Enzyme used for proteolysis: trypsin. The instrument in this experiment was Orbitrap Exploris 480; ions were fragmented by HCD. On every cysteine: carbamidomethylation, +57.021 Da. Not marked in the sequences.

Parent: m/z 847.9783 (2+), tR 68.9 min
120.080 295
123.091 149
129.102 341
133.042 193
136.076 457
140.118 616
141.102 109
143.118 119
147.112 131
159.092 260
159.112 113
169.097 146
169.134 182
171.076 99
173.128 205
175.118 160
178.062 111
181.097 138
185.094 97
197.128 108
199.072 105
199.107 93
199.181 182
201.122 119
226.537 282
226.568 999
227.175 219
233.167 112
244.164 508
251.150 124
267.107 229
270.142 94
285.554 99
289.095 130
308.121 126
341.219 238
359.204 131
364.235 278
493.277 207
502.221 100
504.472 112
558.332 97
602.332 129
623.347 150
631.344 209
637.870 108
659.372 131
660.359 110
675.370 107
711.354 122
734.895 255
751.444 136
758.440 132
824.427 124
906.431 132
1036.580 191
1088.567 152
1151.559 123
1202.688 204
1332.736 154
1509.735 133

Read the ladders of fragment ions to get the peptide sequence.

The neutral mass is 1693.942 Da for the 2+ precursor at m/z 847.9783.

The y-ion series, read from the C-terminus, with a start of 19.018 (water plus a proton):
y1 147.112: +128.094 = K
y2 244.164: +97.052 = P
y(n) 558.332: +314.168 = a gap that fits K + W (order open)
y(n) 659.372: +101.040 = T
y(n) 758.440: +99.068 = V
y(n) 1202.688: +444.248 = unidentified residues
From the final y ion to the whole peptide (MH+): 492.26 = unidentified residues

b series, N-terminal end first, starting from the mass of a proton (1.007):
b2 227.175: +226.168 = possibly L/I + L/I
b3 364.235: +137.060 = H
b4 493.277: +129.042 = E
b(n) 824.427: +331.150 = unidentified residues
b(n) 1036.580: +212.153 = a gap that fits L/I + V (order open)

Between the cleavages of b 824.427 and y 758.440, by the precursor mass: 113.09 = L/I

Together the steps give [226.168 Da]HE[331.150 Da]LVT[314.168 Da]PK, with each open stretch written as its mass. Each L may be isoleucine.

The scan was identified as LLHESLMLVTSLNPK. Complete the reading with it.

The gap of 226.168 is LL, calculated 226.168.
The gap of 331.150 is SLM, calculated 331.157.
The gap of 314.168 is SLN, calculated 314.159.
Peptide mass: 1693.944 Da (calculated).

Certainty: 0.99
Peak assignments:
| m/z | ion |
|---|---|
| 129.102 | y1-H2O |
| 147.112 | y1 |
| 199.181 | a2 |
| 227.175 | b2 |
| 244.164 | y2 |
| 364.235 | b3 |
| 493.277 | b4 |
| 558.332 | y5 |
| 659.372 | y6 |
| 675.370 | b6-H2O |
| 734.895 | y13^2+ |
| 758.440 | y7 |
| 824.427 | b7 |
| 1036.580 | b9 |
| 1202.688 | y11 |